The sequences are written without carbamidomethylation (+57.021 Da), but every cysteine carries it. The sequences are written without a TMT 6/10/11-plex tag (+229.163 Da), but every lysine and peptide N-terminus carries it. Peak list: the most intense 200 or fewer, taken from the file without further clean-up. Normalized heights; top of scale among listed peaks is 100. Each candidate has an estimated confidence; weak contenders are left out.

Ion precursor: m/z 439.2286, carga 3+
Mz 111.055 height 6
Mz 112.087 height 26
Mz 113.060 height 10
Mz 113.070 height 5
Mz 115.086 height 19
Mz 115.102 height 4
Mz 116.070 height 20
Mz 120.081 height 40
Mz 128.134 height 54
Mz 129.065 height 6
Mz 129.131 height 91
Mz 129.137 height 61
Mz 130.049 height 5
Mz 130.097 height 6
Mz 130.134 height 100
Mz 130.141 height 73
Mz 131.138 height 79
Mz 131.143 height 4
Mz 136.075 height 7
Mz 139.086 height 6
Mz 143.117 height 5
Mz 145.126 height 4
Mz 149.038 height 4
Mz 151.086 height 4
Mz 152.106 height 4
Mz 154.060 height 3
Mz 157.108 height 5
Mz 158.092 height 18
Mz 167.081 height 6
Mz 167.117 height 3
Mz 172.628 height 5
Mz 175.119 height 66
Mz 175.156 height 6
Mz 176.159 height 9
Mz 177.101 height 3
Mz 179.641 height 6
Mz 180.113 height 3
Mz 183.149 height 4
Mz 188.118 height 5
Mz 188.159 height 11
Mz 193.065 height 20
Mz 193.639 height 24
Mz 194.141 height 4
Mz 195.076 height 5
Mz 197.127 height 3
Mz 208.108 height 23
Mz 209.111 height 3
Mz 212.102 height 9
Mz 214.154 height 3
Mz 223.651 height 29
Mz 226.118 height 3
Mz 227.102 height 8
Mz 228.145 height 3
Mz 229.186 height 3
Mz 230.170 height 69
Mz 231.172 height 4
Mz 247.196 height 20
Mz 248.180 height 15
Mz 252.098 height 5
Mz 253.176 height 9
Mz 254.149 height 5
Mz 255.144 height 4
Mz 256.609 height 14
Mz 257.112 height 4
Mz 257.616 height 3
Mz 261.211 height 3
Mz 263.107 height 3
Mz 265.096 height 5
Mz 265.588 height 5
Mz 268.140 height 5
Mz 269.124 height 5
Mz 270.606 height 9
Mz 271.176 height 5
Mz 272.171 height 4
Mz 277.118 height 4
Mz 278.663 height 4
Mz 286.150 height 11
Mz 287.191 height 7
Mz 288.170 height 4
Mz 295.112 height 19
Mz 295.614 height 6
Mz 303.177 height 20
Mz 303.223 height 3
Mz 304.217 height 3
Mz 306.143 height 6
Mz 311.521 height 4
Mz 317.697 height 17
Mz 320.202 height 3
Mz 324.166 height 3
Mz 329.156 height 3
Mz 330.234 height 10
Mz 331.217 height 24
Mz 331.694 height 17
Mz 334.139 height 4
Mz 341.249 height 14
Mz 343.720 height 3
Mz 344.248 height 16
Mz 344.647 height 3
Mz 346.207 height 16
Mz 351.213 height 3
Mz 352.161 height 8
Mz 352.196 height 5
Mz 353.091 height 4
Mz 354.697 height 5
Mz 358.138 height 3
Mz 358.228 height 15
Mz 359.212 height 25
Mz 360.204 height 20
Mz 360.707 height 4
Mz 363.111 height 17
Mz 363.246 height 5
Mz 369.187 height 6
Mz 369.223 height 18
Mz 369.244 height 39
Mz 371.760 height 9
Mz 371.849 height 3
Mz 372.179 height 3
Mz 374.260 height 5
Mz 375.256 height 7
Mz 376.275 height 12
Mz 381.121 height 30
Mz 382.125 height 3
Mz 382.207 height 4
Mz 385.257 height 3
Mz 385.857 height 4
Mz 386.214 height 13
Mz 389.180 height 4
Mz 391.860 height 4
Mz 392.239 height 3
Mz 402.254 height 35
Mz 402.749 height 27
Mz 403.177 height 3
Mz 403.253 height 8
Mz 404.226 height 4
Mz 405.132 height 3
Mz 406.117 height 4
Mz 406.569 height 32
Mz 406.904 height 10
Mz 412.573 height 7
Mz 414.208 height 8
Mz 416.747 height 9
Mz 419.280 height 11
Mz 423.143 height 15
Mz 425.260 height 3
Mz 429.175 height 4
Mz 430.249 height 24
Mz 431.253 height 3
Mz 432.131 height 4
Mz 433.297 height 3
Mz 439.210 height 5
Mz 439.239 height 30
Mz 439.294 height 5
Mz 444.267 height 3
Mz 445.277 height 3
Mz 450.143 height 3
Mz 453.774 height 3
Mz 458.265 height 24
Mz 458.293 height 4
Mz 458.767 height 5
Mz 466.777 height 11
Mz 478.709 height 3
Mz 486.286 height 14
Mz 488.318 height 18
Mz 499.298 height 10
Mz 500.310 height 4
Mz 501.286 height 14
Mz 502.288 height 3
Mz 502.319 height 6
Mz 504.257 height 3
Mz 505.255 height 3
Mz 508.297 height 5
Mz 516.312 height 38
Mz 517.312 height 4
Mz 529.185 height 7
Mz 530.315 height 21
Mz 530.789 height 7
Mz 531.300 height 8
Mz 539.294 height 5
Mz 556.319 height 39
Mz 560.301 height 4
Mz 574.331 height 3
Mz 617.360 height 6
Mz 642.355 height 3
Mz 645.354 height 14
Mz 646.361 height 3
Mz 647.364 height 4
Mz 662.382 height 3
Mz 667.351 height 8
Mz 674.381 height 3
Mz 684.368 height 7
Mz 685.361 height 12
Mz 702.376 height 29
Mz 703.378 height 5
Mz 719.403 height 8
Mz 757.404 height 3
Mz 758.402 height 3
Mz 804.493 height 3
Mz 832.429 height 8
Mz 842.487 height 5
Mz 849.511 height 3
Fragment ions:
mz,ion
175.119,y(1)+
303.177,y(2)+
193.639,b(1)++
662.382,b(3)+
331.694,b(3)++
719.403,b(4)+
360.204,b(4)++
416.747,b(5)++
157.108,y(1)-H2O+
158.092,y(1)-NH3+
286.150,y(2)-NH3+
386.214,y(3)-H3PO4+
499.298,y(4)-H3PO4+
556.319,y(5)-H3PO4+
278.663,y(5)-H3PO4++
685.361,y(6)-H3PO4+
832.429,y(7)-H3PO4+
516.312,b(2)-NH3+
645.354,b(3)-NH3+
702.376,b(4)-NH3+
458.265,b(6)-H3PO4++
406.569,p-H3PO4+++
334.139,int(FEG)
112.087,R-NH3 immonium
120.081,F immonium
230.170,whole tag
128.134,reporter
129.131,reporter
129.137,reporter
130.134,reporter
130.141,reporter
131.138,reporter
131.143,reporter
194.141,b(1)++ M+1
231.172,whole tag M+1
360.707,b(4)++ M+1
406.904,p-H3PO4+++ M+1
458.767,b(6)-H3PO4++ M+1
517.312,b(2)-NH3+ M+1
646.361,b(3)-NH3+ M+1
703.378,b(4)-NH3+ M+1
Matches:
- RFEGLT(ph)QR, probability 99%
Formula: C51[13C]4H92N16[15N]O18P; Monoisotopic mass: 1314.6648 Da; Cleavages seen: 6 of 7; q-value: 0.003; Protein: Serine/threonine-protein kinase 38-like (STK38L, Q9Y2H1); Position in protein: 445-452; Species: Homo sapiens; Measured neutral mass: 1314.664 Da; Order not fixed by the main ion series: F2-E3

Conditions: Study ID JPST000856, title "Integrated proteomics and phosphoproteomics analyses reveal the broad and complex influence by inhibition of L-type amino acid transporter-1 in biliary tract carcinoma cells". Sample organism: Homo sapiens. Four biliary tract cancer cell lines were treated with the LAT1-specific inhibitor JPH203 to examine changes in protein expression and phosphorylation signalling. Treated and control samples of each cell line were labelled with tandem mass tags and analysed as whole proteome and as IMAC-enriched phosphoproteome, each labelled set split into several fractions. Sample details: strain: KKU-100; material: biliary tract cancer cells; extract: IMAC phosphopeptide enrichment. The peptides result from digestion with trypsin. The measurements were made on Q Exactive.